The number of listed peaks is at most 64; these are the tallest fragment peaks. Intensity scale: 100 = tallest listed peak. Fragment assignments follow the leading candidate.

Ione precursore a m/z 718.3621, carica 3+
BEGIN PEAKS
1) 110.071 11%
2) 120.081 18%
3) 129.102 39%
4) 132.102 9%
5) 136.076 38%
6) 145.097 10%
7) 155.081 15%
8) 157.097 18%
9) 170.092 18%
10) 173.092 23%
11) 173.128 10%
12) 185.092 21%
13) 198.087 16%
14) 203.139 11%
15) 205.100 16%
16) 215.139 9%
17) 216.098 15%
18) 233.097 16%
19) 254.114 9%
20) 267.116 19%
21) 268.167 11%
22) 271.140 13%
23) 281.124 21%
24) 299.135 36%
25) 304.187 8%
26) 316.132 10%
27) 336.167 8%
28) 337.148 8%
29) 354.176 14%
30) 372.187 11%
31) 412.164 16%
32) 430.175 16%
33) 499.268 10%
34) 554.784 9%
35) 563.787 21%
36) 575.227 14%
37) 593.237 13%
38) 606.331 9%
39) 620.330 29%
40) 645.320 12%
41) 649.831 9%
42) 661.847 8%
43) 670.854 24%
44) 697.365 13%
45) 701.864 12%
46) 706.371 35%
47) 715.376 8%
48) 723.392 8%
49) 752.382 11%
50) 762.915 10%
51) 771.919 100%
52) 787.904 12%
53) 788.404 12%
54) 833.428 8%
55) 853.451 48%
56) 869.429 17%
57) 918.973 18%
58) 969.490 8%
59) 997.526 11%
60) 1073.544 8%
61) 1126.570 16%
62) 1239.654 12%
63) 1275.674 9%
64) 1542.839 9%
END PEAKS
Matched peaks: y1 132.102, y2 203.139, y3 304.187, y11 1275.674, y13(2+) 723.392, y14 1542.839, y14(2+) 771.919, y15(2+) 853.451, y16(2+) 918.973, y17(2+) 969.490, b3 216.098, y14-H2O(2+) 762.915, b3-H2O 198.087, b4-H2O 299.135, b5-H2O 430.175, b6-H2O 593.237, internal PGI 268.167, Imm-Y 136.076
Sequences that fit:
1. GGTTMYPGIADRMQKEITAL (0.90)
Formula: C92H153N25O30S2 | Precursor mass error: -0.6 ppm | Explained intensity: 36% | Bond coverage: 9 of 19 | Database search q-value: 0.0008 | Order not shown by the fragments: G1-T3, G8-I9, A10-I17

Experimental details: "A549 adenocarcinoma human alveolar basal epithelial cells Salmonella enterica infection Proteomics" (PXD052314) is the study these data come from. Species in the dataset: Escherichia coli and Homo sapiens. Sample details: strain: A549; material: cells. Note that the peptides were measured with no protease digestion. Instrument: Orbitrap Exploris 480 (fragmentation by HCD).